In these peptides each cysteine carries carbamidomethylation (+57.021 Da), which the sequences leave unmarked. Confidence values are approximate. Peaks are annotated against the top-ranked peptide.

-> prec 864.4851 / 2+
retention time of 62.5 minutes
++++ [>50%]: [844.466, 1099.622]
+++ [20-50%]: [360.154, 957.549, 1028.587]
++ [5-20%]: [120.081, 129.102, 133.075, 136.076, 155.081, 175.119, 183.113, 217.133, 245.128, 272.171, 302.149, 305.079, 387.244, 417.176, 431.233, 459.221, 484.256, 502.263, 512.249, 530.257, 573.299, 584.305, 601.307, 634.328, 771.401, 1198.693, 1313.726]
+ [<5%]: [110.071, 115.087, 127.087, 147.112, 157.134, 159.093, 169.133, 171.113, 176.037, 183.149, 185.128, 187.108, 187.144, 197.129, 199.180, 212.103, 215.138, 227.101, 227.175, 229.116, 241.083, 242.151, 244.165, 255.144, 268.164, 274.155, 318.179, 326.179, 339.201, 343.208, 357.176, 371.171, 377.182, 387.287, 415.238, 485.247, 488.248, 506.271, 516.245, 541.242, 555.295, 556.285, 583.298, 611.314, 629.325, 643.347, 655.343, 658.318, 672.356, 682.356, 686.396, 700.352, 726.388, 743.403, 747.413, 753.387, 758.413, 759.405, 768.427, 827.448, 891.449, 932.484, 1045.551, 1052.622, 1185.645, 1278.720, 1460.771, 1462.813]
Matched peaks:
175.119,y1
272.171,y2
343.208,y3
506.271,y4
634.328,y6
747.413,y7
844.466,y8
957.549,y9
1028.587,y10
1099.622,y11
1198.693,y12
1313.726,y13
171.113,b2
268.164,b3
530.257,b5
629.325,b6
771.401,b8
255.144,y2-17
326.179,y3-17
512.249,b5-18
611.314,b6-18
682.356,b7-18
753.387,b8-18
502.263,a5
743.403,a8
127.087,int GP-28
155.081,int GP
157.134,int AL-28
185.128,int AL
217.133,int PF-28
242.151,int VAA
245.128,int PF
302.149,int GPF
339.201,int PIGA
357.176,int DVAA
360.154,int PFD
417.176,int GPFD
459.221,int PFDV
573.299,int PIGAYA
120.081,immonium F
136.076,immonium Y
First choice: LGPFDVAALPIGAYAPR
Match probability: 0.90
Mods: none
Error: +8.7 ppm
Explained intensity: 72%
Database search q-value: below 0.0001

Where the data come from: The protease used was trypsin. Measured on Q Exactive (HCD).